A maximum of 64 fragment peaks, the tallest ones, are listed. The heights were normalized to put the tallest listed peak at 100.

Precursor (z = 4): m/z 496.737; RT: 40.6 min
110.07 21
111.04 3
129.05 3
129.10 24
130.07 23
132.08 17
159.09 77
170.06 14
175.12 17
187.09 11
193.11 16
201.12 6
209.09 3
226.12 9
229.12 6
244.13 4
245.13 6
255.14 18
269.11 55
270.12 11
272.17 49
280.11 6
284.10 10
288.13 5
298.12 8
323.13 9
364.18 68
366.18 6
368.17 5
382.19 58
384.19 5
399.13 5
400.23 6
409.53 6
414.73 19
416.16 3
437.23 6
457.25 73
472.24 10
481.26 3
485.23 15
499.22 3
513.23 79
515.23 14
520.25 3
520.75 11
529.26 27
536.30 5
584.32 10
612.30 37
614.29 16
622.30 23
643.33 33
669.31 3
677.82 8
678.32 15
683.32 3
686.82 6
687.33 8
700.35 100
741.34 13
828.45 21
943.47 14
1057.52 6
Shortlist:
- HMLMVEWNDKGWGQPR (confidence 99%)
Elemental formula: C88H130N26O23S2 | Calculated monoisotopic mass: 1982.9244 Da | Matched intensity: 77% | Backbone bonds with an ion: 14 of 15 | From protein: Branched-chain-amino-acid aminotransferase, mitochondrial (BCAT2, O15382) | Measured neutral mass: 1982.919 Da
Interpreted peaks: imm(H) (110.07) | imm(W) (159.09) | y(1) (175.12) | internal VE-28 (201.12) | internal QP (226.12) | internal VE (229.12) | internal DK (244.13) | internal ML (245.13) | y(2)-17 (255.14) | b(2) (269.11) | y(2) (272.17) | b(3)-18 (364.18) | b(3) (382.19) | y(3) (400.23) | y(7)^2+ (414.73) | internal WND (416.16) | y(4) (457.25) | y(8)^2+ (472.24) | a(4) (485.23) | b(4) (513.23) | y(9)-18^2+ (520.25) | y(9)-17^2+ (520.75) | y(9)^2+ (529.26) | b(5) (612.30) | y(10)^2+ (622.30) | y(5) (643.33) | y(11)-18^2+ (677.82) | y(6)-17 (683.32) | y(11)^2+ (686.82) | y(11)^2+ iso1 (687.33) | y(6) (700.35) | b(6) (741.34) | y(7) (828.45) | y(8) (943.47) | y(9) (1057.52)

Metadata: Organism: Homo sapiens. The spectra were recorded with HCD fragmentation.